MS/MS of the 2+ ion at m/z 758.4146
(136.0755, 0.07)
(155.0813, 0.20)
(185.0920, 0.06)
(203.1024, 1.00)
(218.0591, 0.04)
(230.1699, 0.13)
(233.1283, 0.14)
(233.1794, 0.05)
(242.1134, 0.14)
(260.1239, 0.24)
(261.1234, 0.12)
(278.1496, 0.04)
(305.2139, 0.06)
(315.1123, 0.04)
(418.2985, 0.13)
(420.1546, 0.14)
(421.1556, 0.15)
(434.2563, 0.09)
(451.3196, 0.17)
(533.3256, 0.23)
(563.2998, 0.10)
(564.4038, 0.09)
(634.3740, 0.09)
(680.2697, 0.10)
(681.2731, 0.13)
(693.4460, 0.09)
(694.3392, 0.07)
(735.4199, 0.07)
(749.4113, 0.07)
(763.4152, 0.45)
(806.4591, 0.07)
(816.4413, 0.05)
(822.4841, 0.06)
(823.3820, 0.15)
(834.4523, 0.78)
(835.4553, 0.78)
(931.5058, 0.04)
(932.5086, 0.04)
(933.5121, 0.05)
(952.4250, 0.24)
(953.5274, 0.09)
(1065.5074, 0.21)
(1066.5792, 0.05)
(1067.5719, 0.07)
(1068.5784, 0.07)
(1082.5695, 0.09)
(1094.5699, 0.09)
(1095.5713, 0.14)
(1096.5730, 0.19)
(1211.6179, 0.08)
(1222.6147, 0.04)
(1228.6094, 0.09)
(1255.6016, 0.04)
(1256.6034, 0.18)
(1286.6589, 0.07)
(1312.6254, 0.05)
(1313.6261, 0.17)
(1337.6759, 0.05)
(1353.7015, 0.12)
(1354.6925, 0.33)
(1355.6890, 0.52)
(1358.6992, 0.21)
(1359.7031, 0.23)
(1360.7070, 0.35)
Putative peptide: (tmtpro)-EEMEELK(tmtpro), highly likely
Calculated mass: 1514.8147 Da
Precursor mass error: -0.1 ppm
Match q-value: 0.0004
From protein: Oligophrenin-1 (Ophn1, Q99J31)
Location: 244-250
Measured neutral mass: 1514.815 Da
Order taken from the database: none
Fragment annotation: 952.43 (b5), 1065.51 (b6), 451.32 (y1), 823.38 (b4), 563.30 (b2), 693.45 (y3), 434.26 (b1), 953.53 (y5), 564.40 (y2), 1082.57 (y6), 694.34 (b3), 749.41 (p-H2O²⁺), 305.21 (cleaved tag), 822.48 (y4)

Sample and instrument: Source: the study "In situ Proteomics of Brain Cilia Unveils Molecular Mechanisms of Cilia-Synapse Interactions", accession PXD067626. Sample from Mus musculus. Protein cleavage by trypsin. Peptides were fragmented with HCD.